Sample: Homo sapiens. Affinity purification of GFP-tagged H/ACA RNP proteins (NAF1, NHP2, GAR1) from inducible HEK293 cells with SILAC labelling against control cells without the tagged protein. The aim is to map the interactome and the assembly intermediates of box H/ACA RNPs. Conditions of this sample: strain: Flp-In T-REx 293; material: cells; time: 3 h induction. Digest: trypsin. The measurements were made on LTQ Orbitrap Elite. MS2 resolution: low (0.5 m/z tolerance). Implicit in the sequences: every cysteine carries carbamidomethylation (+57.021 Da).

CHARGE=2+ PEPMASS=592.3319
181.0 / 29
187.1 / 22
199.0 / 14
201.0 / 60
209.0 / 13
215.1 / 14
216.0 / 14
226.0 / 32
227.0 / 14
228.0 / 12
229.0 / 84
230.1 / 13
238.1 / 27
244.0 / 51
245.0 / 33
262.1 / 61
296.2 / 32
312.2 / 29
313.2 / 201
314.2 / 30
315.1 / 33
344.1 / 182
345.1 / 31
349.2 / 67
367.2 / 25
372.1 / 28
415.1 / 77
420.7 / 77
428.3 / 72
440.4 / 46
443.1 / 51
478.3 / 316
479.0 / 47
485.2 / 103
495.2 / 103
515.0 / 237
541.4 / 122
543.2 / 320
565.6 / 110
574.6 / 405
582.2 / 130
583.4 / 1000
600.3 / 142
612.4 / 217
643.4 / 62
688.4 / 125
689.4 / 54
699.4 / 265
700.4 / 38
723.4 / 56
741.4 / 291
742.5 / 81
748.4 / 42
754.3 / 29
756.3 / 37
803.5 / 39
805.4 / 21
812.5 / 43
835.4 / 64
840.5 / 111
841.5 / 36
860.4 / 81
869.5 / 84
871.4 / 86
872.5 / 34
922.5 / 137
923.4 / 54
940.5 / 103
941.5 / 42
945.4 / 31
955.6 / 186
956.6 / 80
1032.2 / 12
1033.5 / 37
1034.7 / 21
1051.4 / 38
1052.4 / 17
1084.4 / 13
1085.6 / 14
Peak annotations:
mz,ion
313.2,y2 +R[Label:13C(6)]K[Label:2H(4)]
428.3,y3 +D
541.4,y4 +L
612.4,y5 +A
741.4,y6 +E
840.5,y7 +V
420.7,y7^2
955.6,y8 +D
478.3,y8^2
543.2,y9^2 +E
229.0,b2 +VE
344.1,b3 +D
443.1,b4 +V
643.4,b6 +EA
756.3,b7 +L
871.4,b8 +D
1033.5,b9 +R[Label:13C(6)]
296.2,y2-17
723.4,y6-18
415.1,a4
583.4,precursor-18^2
742.5,y6 isotope
841.5,y7 isotope
872.5,b8 isotope
956.6,y8 isotope
1034.7,b9 isotope
Best hit: VEDVEALDR[Label:13C(6)]K[Label:2H(4)]
Confidence in the match: firm, 99%
Lower-ranked matches: n/a
Mods: a heavy SILAC label on R9 and a SILAC label on K10
Formula: C43[13C]6H80[2H]4N14O19
Theoretical neutral mass: 1182.6490 Da
Precursor mass error: +0.2 ppm
Share of listed intensity explained: 54%
Bond coverage: 9 of 9
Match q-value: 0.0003
Protein's organism: Homo sapiens
Residues the ladder does not order: none